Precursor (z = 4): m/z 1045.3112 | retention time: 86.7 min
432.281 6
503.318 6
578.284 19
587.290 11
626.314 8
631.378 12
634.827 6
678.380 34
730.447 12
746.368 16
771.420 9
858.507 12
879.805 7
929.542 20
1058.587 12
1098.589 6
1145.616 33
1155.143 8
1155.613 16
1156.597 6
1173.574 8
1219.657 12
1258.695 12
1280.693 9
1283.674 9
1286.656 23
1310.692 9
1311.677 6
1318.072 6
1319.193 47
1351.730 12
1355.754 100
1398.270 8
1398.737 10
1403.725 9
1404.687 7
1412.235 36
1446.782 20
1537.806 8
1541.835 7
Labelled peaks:
y4: 432.281
y5: 503.318
y6: 631.378
y7: 730.447
y8: 858.507
y9: 929.542
y10: 1058.587
y11: 1145.616
y12: 1258.695
y13: 1355.754
y13^2+: 678.380
y14: 1541.835
y14^2+: 771.420
y25^2+: 1398.270
y26^2+: 1446.782
b6: 578.284
b8: 746.368
b12: 1173.574
b12^2+: 587.290
b13: 1286.656
b21^2+: 1098.589
b23^2+: 1219.657
b24^2+: 1283.674
b25^2+: 1319.193
b25^3+: 879.805
b26^2+: 1412.235
b37^3+: 1311.677
b13-H2O^2+: 634.827
b25-NH3^2+: 1310.692
b26-NH3^2+: 1403.725
internal PLSEAQ: 626.314
Peptide: KSTSSSPAPTQTLPNSITQRLLEQAWPLSEAQVQASVVK (almost certain)
Molecular formula: C182H301N51O61 | Theoretical neutral mass: 4177.2019 Da | Explained intensity: 87% | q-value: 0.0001 | Protein's organism: Mus musculus | Measured neutral mass: 4177.216 Da | Residues whose order the peaks leave open: K1-S6, P7-A8, P9-T12, N15-L21, L22-E23, S36-V37, V38-K39

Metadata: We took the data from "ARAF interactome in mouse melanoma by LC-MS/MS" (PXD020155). Sample origin: Mus musculus. Experimental condition: strain: NRAS-mutated mouse melanoma cells; material: cultured melanoma cells; medium: HAM F-12 with 10% fetal bovine serum; extract: anti-ARAF immunoprecipitation, on-bead tryptic digest. Peptides were produced with trypsin as the protease. Instrument: Q Exactive HF-X (fragmentation by HCD).